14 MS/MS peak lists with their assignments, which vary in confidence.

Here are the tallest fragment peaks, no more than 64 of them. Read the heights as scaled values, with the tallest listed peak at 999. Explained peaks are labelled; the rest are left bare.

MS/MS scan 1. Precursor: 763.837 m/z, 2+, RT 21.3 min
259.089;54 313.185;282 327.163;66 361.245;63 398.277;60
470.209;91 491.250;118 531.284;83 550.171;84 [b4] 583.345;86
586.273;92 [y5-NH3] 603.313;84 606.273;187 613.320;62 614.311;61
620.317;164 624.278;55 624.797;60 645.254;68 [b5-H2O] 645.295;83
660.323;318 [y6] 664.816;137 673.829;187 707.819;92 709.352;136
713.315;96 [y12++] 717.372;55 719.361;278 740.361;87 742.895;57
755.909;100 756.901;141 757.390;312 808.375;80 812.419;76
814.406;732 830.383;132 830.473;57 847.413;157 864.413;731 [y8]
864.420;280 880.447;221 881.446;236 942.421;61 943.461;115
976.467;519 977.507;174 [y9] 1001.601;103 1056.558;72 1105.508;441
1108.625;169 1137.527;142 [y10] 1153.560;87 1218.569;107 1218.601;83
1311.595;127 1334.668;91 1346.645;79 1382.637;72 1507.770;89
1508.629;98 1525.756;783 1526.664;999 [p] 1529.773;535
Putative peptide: TC[Carbamidomethyl]QC[Carbamidomethyl]LGFGSGHFR
ID confidence: 90%
Calculated mass: 1525.6555 Da; Share of listed intensity explained: 23%; Taxon: Mus musculus; Stretches of unproven order: C2-Q3, G6-F7, G8-R13

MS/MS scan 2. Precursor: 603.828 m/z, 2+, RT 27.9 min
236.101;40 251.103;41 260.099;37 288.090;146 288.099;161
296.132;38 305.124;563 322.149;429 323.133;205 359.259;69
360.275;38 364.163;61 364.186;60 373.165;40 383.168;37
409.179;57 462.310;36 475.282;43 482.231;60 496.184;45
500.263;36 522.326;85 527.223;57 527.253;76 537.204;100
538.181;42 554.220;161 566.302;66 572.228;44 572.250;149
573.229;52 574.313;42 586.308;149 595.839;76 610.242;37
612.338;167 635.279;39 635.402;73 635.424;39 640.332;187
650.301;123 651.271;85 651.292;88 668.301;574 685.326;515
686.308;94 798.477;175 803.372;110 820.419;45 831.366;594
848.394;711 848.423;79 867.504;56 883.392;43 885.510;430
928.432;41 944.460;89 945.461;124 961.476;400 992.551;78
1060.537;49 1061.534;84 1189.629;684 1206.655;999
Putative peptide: no reliable match

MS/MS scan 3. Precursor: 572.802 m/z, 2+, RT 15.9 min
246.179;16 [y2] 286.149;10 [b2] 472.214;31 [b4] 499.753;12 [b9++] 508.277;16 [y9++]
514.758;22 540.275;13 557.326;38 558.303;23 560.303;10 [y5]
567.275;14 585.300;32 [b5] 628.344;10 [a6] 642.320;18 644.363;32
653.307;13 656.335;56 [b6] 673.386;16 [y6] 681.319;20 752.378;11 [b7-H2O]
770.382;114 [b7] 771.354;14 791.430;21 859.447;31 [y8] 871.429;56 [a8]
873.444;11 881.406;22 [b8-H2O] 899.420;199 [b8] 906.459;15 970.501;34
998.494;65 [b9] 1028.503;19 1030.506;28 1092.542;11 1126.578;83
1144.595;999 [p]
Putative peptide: ERGELANEVK
ID confidence: 99%
Calculated mass: 1143.5884 Da; Share of listed intensity explained: 80%; Taxon: Mus musculus; Stretches of unproven order: G3-E4

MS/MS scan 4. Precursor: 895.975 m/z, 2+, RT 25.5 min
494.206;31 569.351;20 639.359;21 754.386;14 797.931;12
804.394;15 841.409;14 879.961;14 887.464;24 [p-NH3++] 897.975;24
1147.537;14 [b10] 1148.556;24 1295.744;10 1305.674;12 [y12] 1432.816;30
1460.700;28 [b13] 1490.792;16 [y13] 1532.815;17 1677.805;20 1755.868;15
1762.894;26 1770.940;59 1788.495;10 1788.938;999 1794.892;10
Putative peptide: AQTK[Carbamidomethyl]EQADFAIEALAK
ID confidence: 15%
Other possibilities: AQTK[Carbamidomethyl]EQADFALEALAK (15%)
The sequence fits with Ile and with Leu.

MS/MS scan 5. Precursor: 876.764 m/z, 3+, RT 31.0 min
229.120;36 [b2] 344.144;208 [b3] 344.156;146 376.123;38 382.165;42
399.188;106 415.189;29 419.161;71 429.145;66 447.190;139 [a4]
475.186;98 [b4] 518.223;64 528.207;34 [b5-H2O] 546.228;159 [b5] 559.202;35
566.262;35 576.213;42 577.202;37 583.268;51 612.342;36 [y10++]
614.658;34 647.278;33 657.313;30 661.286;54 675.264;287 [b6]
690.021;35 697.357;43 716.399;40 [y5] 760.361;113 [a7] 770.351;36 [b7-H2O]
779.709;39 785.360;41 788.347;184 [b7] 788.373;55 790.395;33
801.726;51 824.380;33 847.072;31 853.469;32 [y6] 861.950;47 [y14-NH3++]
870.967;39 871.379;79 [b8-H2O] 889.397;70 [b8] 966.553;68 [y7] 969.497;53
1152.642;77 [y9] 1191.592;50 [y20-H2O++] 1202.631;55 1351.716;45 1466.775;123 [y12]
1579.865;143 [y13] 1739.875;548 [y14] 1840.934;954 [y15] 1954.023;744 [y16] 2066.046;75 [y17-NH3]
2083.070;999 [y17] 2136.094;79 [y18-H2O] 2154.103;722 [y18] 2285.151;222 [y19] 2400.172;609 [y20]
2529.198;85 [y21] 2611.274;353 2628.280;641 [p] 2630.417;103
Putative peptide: VEDMAELTC[Carbamidomethyl]LNEASVLHNLK[Carbamidomethyl]ER
ID confidence: 35%
Other possibilities: VEDMAELTC[Carbamidomethyl]LNEASVLHNLKE[Carbamidomethyl]R (30%)
Too few site-determining ions to place the modification firmly.

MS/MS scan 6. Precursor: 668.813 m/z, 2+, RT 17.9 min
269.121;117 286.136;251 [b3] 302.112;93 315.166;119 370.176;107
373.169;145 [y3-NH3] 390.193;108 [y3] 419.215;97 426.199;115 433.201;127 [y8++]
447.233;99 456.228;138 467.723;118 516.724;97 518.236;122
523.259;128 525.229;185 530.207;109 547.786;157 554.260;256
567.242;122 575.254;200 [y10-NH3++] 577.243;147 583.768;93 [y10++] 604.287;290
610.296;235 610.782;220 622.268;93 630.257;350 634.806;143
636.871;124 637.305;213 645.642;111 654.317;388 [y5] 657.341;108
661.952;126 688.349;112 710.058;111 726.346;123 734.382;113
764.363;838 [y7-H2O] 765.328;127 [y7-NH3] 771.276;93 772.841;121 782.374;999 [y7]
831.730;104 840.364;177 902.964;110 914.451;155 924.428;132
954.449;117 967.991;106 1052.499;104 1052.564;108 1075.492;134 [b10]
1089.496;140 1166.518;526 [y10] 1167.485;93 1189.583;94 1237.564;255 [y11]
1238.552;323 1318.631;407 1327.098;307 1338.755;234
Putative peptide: VADWT[Dehydrated]GATYQDK
ID confidence: 70%
Other possibilities: VAD[Dehydrated]WTGATYQDK (15%)
Too few site-determining ions to place the modification firmly.
Taxon: Mus musculus

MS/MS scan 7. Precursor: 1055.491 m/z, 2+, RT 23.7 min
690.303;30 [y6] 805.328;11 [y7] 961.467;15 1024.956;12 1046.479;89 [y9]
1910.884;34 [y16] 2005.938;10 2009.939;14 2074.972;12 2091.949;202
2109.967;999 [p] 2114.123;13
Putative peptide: QAHIQDLEEQLDEEEGAR
ID confidence: 60%

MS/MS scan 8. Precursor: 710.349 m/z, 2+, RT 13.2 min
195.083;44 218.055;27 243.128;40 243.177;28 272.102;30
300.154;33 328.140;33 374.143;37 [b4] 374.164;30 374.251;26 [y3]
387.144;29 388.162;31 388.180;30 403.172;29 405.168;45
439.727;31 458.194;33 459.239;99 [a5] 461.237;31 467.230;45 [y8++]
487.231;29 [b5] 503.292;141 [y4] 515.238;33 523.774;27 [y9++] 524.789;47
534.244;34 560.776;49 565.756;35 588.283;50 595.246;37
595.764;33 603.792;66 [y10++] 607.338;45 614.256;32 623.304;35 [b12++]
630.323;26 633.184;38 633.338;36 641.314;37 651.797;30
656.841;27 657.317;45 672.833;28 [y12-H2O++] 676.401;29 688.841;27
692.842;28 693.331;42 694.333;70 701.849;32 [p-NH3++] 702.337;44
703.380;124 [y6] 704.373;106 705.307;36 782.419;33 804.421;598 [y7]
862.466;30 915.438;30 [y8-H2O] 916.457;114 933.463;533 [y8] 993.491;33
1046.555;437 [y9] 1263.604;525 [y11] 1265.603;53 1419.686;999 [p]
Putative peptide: GVGC[Carbamidomethyl]LETAEEAKR
ID confidence: 99%
Calculated mass: 1418.6824 Da; Share of listed intensity explained: 68%; Taxon: Mus musculus; Stretches of unproven order: G1-V2, A8-E9, A11-K12

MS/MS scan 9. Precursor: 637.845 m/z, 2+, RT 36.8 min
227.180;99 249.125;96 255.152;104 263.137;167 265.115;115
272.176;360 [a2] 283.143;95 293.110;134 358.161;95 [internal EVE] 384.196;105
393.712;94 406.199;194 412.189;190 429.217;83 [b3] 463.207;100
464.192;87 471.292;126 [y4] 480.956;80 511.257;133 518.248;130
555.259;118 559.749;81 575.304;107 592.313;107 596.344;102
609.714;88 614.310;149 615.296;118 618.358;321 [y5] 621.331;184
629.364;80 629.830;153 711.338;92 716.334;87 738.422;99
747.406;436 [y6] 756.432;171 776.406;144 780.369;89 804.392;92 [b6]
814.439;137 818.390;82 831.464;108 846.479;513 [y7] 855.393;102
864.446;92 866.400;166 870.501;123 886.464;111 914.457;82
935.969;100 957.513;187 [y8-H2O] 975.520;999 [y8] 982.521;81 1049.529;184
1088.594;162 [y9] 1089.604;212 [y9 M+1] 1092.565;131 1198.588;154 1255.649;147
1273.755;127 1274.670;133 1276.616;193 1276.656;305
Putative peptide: WLEVEFNPLK
ID confidence: 99%
Calculated mass: 1273.6707 Da; Share of listed intensity explained: 36%; Taxon: Mus musculus; Stretches of unproven order: N7-K10

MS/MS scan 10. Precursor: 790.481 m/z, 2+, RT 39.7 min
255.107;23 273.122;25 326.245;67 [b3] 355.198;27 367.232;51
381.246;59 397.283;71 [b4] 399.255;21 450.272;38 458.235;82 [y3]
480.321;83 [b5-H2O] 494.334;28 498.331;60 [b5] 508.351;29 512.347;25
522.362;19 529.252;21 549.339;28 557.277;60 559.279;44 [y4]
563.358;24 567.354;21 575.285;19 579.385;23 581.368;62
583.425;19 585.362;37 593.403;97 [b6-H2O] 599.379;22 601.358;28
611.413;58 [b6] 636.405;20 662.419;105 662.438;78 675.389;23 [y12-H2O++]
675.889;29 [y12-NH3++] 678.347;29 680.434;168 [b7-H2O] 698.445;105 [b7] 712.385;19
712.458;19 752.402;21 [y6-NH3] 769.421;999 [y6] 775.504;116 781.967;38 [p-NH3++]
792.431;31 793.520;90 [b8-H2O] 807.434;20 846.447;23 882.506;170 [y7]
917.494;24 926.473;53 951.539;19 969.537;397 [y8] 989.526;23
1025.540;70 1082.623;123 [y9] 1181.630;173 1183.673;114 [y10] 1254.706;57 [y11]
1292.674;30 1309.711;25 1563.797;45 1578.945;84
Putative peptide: VLLATLSIPITPE[Carbamidomethyl]R
ID confidence: 70%

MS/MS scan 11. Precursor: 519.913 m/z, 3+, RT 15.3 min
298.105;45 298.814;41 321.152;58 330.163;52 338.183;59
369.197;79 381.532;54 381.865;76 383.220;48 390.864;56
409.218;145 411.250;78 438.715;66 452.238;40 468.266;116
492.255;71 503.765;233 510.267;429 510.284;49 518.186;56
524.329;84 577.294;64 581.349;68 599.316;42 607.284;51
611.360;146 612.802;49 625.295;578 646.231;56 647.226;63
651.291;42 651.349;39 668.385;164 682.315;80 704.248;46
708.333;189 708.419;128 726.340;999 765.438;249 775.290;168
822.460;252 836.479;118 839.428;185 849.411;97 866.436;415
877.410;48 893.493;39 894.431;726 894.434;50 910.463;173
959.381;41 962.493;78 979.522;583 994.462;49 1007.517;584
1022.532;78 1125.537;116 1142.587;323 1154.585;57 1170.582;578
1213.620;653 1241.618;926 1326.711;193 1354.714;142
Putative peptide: no confident match

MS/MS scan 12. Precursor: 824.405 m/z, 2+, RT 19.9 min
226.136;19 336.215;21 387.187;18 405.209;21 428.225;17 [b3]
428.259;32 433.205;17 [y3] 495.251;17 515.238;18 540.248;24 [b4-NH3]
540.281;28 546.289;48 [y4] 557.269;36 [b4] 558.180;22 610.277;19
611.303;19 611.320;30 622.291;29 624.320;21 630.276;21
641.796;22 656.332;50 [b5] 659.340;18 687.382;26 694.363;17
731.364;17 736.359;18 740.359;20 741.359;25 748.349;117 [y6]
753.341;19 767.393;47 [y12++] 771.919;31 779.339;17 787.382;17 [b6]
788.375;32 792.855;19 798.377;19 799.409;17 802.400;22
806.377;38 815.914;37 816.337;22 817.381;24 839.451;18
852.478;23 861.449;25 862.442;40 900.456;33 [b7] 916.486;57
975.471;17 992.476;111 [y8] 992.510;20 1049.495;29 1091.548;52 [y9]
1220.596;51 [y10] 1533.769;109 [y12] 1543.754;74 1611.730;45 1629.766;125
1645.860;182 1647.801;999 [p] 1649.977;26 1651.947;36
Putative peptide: NK[Carbamidomethyl]QEVMISDLEER
ID confidence: 70%

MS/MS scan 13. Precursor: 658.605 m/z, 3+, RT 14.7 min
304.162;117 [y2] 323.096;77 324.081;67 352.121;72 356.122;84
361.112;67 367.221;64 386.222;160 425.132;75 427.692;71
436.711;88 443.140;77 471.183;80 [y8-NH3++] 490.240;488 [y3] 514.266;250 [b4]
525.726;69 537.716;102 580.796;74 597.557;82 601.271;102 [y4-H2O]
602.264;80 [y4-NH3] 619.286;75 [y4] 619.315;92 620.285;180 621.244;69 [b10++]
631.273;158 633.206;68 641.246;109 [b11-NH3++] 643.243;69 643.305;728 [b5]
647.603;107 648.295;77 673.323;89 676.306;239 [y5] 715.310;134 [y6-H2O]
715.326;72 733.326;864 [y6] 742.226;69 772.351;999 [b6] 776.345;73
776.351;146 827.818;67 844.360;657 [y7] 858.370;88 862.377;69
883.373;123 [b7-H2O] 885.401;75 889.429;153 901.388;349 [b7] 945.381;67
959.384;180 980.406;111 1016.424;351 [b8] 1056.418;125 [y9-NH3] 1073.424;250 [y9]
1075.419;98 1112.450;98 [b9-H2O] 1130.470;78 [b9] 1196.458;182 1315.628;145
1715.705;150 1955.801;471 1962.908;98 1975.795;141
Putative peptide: RLDEEEEDNE[Dehydrated]GGEWER
ID confidence: 60%
Other possibilities: RLDEEEED[Dehydrated]NEGGEWER (25%)
Too few site-determining ions to place the modification firmly.
Taxon: Mus musculus

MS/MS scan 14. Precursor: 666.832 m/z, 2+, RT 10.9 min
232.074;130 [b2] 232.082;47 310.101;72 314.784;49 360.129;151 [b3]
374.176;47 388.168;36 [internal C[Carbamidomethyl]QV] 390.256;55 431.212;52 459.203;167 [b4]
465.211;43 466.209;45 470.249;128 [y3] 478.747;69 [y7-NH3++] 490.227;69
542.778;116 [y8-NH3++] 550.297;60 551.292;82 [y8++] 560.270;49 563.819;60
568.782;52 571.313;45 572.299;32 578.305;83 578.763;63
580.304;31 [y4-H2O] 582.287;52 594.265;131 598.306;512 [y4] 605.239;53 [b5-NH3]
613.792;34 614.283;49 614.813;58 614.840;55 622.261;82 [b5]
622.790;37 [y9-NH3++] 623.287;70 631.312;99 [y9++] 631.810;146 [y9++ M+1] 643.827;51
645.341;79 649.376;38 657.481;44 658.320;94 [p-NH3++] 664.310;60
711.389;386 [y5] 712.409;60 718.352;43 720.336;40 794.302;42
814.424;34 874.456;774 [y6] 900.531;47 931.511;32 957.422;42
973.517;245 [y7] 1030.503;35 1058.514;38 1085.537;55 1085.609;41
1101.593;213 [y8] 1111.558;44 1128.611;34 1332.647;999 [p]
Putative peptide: AC[Carbamidomethyl]QVYIQH[Carbamidomethyl]TR
ID confidence: 70%

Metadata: Species: Mus musculus. Cell lysis, YBX1 immunoprecipitation, SDS-PAGE, in-gel reduction (DTT), alkylation (iodoacetamide) and trypsin digestion, peptide extraction with acetonitrile/formic acid; LC-MS/MS on Q Exactive HF. Experimental condition: material: bone marrow myeloma cells; treatment: immunoprecipitation with anti-YBX1 antibody; extract: YBX1 immunoprecipitate, in-gel trypsin digest. Proteolysis was carried out with trypsin. These are CID spectra acquired on Q Exactive HF.